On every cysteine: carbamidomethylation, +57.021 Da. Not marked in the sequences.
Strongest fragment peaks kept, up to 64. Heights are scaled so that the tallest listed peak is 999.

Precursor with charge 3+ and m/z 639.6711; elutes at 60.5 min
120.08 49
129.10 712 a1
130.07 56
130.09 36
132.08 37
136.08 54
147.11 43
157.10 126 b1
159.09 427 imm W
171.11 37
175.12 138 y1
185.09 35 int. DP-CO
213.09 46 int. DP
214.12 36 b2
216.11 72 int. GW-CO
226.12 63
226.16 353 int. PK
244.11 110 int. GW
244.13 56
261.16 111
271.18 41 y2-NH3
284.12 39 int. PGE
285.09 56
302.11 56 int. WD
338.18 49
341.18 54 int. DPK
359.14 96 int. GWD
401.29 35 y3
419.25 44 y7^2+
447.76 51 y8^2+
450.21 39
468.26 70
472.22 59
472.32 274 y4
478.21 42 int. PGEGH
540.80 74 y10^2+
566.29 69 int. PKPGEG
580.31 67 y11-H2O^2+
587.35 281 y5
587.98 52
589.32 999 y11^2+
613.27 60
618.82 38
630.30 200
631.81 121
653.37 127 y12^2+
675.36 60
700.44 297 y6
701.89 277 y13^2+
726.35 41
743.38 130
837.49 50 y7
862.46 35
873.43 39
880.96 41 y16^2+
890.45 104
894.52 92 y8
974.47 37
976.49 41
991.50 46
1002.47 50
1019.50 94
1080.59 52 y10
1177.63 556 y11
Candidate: [+43.0058]-LGWDPKPGEGHLDALLR [confident]
Explained intensity: 75%; Species: Homo sapiens; Precursor neutral mass: 1915.991 Da; Order not fixed by the main ion series: W3-D4, G8-E9

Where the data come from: The specimen is from Homo sapiens. Sample details: clinical group: histologically normal; time: adult; material: CD4+ T cells; extract: basic reversed-phase peptide fractionation; method: basic reversed-phase fractionation, LTQ Orbitrap Elite; fraction: 18. The proteins were cleaved with trypsin. Which fragmentation method? HCD.